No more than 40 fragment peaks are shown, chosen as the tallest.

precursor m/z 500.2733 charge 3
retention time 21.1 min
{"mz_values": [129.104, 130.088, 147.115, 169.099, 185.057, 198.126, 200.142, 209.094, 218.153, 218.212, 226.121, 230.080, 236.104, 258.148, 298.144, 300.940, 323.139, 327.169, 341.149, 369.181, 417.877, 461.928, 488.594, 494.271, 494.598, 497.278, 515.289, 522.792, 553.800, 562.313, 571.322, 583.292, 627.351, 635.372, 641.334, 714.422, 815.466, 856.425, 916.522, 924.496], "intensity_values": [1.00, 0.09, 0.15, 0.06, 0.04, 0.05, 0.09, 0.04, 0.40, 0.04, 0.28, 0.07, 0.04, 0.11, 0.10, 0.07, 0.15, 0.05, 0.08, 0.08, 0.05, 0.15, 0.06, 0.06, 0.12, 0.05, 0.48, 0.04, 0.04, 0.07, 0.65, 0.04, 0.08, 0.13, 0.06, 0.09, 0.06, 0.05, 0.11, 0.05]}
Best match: DNKPQTTAKPAEAK 99%
Modified residues: none
Formula: C63H107N19O23
Calculated monoisotopic mass: 1497.7787 Da
Error: +12.9 ppm
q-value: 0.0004
Species: Leuconostoc gasicomitatum
Precursor neutral mass: 1497.798 Da
Peptide ends: one end was not made by the enzyme
Ion assignments: 129.104 (y(1)-H2O), 130.088 (y(1)-NH3), 147.115 (y(1)), 169.099 (int. PA), 198.126 (int. PQ-CO), 200.142 (y(2)-H2O), 218.153 (y(2)), 226.121 (int. PQ), 230.080 (b(2)), 258.148 (y(5)++), 298.144 (int. PAE), 327.169 (int. PQT), 341.149 (b(3)-NH3), 369.181 (int. PAEA), 461.928 (y(13)+++), 494.271 (parent-H2O+++), 494.598 (parent-NH3+++), 497.278 (y(5)-H2O), 515.289 (y(5)), 522.792 (y(10)++), 562.313 (y(11)-H2O++), 571.322 (y(11)++), 583.292 (b(5)), 627.351 (int. PQTTAK), 635.372 (y(12)++), 641.334 (b(12)++), 714.422 (y(7)), 815.466 (y(8)), 856.425 (b(8)), 916.522 (y(9))

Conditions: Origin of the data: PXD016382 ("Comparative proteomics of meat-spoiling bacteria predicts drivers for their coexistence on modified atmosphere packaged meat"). Sample details: material: bacterial cells; medium: meat simulation medium; time: exponential growth phase. Proteins were digested with trypsin. Instrument = Q Exactive HF-X; fragmentation = HCD.